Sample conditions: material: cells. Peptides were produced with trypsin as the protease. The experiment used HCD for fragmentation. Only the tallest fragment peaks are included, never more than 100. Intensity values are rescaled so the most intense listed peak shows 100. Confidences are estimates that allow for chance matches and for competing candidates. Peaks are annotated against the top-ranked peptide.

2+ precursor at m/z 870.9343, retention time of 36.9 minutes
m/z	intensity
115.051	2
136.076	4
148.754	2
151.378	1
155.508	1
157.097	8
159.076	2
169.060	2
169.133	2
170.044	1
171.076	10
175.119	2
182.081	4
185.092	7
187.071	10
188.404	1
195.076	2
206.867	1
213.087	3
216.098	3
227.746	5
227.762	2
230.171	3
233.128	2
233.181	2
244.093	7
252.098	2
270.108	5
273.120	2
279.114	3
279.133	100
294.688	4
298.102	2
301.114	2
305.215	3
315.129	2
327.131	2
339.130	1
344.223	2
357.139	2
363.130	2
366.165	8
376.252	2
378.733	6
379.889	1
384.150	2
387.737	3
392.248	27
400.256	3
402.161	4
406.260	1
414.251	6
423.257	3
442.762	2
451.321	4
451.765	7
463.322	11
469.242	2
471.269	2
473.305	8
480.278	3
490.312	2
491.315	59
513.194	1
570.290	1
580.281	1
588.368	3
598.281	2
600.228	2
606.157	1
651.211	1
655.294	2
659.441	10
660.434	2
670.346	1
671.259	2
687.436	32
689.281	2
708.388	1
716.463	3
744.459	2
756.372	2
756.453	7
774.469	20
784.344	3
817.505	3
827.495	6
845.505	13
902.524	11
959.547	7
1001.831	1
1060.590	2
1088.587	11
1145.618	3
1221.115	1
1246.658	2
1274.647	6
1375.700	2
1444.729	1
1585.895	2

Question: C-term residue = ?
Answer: Tyrosine (Y).

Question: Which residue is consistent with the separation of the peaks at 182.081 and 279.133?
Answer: The peaks are 97.052 apart, matching proline (P) with residue mass 97.053.

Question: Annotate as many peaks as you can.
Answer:
  182.08 y1 +Y
  279.13 y2 +P
  366.17 y3 +S
  392.25 b1 +(tmtpro)-S
  491.32 b2 +V
  588.37 b3 +P
  687.44 b4 +V
  774.47 b5 +S
  845.51 b6 +A
  902.52 b7 +G
  959.55 b8 +G
  1088.59 b9 +E
  1145.62 b10 +G
  1274.65 b11 +E
  1375.70 b12 +T
  473.31 b2-18
  756.45 b5-18
  827.50 b6-18
  1444.73 b13-18
  463.32 a2
  659.44 a4
  817.51 a6
  1060.59 a9
  1246.66 a11
  115.05 internal-GG
  157.10 internal-SP-28
  159.08 internal-SA
  169.06 internal-GE-18
  185.09 internal-SP
  187.07 internal-GE
  216.10 internal-SAG
  244.09 internal-GGE
  273.12 internal-SAGG
  301.11 internal-GGEG
  315.13 internal-AGGE
  469.24 internal-PVSAGG
  136.08 imm Y
  305.22 intact tag

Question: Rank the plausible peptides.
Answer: (tmtpro)-SVPVSAGGEGETSPY 99%

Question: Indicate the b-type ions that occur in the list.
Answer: b1, b2, b3, b4, b5, b6, b7, b8, b9, b10, b11 and b12.

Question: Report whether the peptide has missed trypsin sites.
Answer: Count: 0.

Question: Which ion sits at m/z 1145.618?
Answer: The signal at m/z 1145.618 is annotated b10: the first 10 residues (SVPVSAGGEG), charge 1+.